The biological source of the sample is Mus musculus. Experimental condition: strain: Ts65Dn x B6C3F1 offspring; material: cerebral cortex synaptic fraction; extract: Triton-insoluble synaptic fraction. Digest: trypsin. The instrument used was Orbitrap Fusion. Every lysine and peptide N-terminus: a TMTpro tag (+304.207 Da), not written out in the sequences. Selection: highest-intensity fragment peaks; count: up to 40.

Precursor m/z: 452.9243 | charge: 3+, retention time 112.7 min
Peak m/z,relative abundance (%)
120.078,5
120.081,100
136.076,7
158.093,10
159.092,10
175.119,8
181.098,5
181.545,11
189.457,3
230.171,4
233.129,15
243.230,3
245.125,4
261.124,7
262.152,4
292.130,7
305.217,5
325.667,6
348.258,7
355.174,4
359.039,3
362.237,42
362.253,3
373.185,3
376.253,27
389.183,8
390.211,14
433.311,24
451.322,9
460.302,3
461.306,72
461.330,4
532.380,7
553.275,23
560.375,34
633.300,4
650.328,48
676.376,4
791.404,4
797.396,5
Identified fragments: {"y1": 175.119, "y2": 262.152, "y3": 390.211, "y4": 553.275, "y5": 650.328, "y5^2": 325.667, "y6": 797.396, "b1": 362.237, "b2": 461.306, "b3": 560.375, "y1-17": 158.093, "y2-17": 245.125, "y3-17": 373.185, "y5-17": 633.300, "a2": 433.311, "a3": 532.380, "internal-PY-28": 233.129, "internal-PY": 261.124, "internal-YQ": 292.130, "internal-PYQ": 389.183, "immonium F": 120.081, "immonium Y": 136.076, "intact tag": 305.217}
Match: GVVFPYQSR - 0.99
Protein match: Hyaluronan and proteoglycan link protein 3 (Hapln3, Q80WM5)